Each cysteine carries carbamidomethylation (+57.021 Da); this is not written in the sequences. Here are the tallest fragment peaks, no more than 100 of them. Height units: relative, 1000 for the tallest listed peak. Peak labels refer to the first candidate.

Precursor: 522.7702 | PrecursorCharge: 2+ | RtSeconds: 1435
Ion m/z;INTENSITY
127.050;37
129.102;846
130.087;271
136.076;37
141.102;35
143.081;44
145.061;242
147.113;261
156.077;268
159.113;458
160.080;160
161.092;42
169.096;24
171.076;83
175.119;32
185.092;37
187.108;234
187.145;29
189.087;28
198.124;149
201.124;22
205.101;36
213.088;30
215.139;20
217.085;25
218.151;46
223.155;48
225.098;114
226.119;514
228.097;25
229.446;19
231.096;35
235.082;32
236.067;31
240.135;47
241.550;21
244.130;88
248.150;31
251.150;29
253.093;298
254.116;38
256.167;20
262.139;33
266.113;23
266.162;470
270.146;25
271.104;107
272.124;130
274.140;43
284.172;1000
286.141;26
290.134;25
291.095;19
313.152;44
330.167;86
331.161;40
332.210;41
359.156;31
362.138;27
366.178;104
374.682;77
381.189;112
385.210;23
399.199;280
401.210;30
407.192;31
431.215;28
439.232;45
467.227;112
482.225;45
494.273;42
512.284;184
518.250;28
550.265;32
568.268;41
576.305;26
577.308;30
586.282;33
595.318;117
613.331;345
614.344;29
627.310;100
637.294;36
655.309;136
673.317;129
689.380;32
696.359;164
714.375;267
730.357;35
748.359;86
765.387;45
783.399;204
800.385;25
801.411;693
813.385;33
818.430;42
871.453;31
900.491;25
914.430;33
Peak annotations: b2-H2O = 127.050, y1-H2O = 129.102, y1-NH3 = 130.087, b2 = 145.061, y1 = 147.113, internal SV-CO = 159.113, internal ST-CO = 161.092, internal SV-H2O = 169.096, internal ST-H2O = 171.076, internal SV = 187.108, internal TL-CO = 187.145, internal ST = 189.087, internal TL = 215.139, internal DH-CO = 225.098, b3-H2O = 226.119, b3 = 244.130, internal DH = 253.093, y2-H2O = 266.162, internal STT-H2O = 272.124, internal SVS = 274.140, y2 = 284.172, internal STT = 290.134, b4-H2O = 313.152, internal TLD = 330.167, b4 = 331.161, internal LDH = 366.178, y3-H2O = 381.189, y3 = 399.199, y7²⁺ = 401.210, internal TTLD = 431.215, internal TLDH = 467.227, y4-H2O = 494.273, y4 = 512.284, y5-H2O = 595.318, y5 = 613.331, y6 = 714.375, y7-H2O = 783.399, y7 = 801.411
Top candidate: GSVSTTLDHK [0.99]
PTMs: none
Chemical formula: C43H73N13O17
Calculated mass: 1043.5247 Da
Share of listed intensity explained: 72%
Bond coverage: 8 of 9
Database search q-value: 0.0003
Stretches of unproven order: G1-S2

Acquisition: The protein sample was treated with trypsin for digestion. Measured on Q Exactive (HCD).